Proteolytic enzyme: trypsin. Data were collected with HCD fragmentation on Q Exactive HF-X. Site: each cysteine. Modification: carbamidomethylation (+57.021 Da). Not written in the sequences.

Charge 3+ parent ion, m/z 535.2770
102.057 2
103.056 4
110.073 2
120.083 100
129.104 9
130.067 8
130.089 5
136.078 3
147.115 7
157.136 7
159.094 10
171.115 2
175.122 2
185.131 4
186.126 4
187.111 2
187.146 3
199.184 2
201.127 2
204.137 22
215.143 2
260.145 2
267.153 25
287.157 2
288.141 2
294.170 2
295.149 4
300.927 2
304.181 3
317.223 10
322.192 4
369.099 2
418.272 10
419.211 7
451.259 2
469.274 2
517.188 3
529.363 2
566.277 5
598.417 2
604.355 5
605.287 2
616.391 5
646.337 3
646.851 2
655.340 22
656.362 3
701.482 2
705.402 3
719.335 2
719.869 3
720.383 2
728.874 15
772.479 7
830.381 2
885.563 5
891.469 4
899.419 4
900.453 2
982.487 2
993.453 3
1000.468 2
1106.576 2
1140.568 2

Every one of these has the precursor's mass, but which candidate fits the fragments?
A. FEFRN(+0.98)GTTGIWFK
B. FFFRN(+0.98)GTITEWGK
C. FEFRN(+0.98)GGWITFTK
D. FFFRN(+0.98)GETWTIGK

Chosen: D (FFFRN(+0.98)GETWTIGK). Tally of matched b and y ions: 2 for A, 6 for B, 3 for C and 12 for D.

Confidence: 0.98
Peaks accounted for: 147.115 y1 | 204.137 y2 | 317.223 y3 | 418.272 y4 | 604.355 y5 | 705.402 y6 | 891.469 y8 | 655.340 y11^2+ | 728.874 y12^2+ | 295.149 b2 | 899.419 b7 | 1000.468 b8 | 129.104 y1-H2O | 130.089 y1-NH3 | 186.126 y2-H2O | 187.111 y2-NH3 | 201.127 y4-NH3^2+ | 294.170 y5-NH3^2+ | 646.337 y11-H2O^2+ | 719.869 y12-H2O^2+ | 267.153 a2 | 171.115 int(IG) | 187.146 int(TI-CO) | 215.143 int(TI) | 260.145 int(TW-CO) | 288.141 int(TW) | 304.181 int(FR) | 419.211 int(FRN(+0.98)) | 566.277 int(FFRN(+0.98)) | 102.057 Imm-E | 120.083 Imm-F | 159.094 Imm-W